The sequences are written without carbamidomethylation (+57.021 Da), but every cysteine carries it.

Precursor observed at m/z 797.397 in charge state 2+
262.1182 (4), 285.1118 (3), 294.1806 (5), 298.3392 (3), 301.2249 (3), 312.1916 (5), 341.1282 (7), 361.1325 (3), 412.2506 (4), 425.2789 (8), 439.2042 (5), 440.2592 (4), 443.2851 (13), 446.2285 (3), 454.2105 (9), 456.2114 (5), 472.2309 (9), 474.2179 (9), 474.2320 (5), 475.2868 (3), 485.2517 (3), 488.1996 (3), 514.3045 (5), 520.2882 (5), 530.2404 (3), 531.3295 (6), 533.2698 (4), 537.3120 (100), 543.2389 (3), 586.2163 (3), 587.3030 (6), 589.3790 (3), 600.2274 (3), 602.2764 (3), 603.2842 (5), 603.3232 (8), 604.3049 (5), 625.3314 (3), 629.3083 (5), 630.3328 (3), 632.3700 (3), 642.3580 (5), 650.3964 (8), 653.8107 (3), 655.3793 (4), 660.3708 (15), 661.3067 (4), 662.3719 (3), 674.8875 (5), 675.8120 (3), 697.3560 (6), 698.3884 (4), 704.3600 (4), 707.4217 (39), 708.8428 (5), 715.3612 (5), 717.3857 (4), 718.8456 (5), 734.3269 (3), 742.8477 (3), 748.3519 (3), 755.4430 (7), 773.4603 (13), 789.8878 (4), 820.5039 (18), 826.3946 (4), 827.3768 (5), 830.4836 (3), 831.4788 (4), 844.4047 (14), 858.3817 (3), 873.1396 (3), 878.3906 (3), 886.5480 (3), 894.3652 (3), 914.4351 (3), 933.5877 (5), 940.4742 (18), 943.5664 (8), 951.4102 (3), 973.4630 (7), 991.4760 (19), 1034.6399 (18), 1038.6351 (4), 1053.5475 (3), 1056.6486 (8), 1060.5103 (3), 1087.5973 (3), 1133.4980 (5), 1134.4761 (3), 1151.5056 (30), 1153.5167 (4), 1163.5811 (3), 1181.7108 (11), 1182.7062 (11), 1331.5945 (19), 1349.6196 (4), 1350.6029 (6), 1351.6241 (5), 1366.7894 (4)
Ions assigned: 1151.51 = b10, 1331.59 = b12-H2O, 991.48 = b9, 844.40 = b8, 443.29 = y4, 474.22 = b5, 425.28 = y4-H2O, 603.32 = y5, 973.46 = b9-H2O, 697.36 = b7-H2O, 587.30 = b6, 312.19 = internal PTI, 715.36 = b7, 456.21 = b5-H2O, 827.38 = b8-NH3, 294.18 = internal PTI-H2O, 1133.50 = b10-H2O, 826.39 = b8-H2O, 1349.62 = b12, 1134.48 = b10-NH3, 361.13 = internal GSSE
Possible sequences:
- IGSSELQEFCPTIL 0.99
Modified residues: only the fixed ones
Molecular formula: C70H112N16O24S
Calculated monoisotopic mass: 1592.7756 Da
Share of listed intensity explained: 25%
Bond coverage: 7 of 13
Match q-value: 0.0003
Protein match: Metal cation symporter ZIP14 (SLC39A14, Q15043)
Location: 109-122
Measured neutral mass: 1592.779 Da
Peptide ends: one end was not made by the enzyme

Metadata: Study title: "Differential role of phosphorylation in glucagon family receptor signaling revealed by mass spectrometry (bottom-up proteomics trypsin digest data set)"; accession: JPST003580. Biological source: Homo sapiens. Sample details: strain: FreeStyle 293-F; material: cells; treatment: vehicle (DMSO); time: 10 min. Cleaved with trypsin.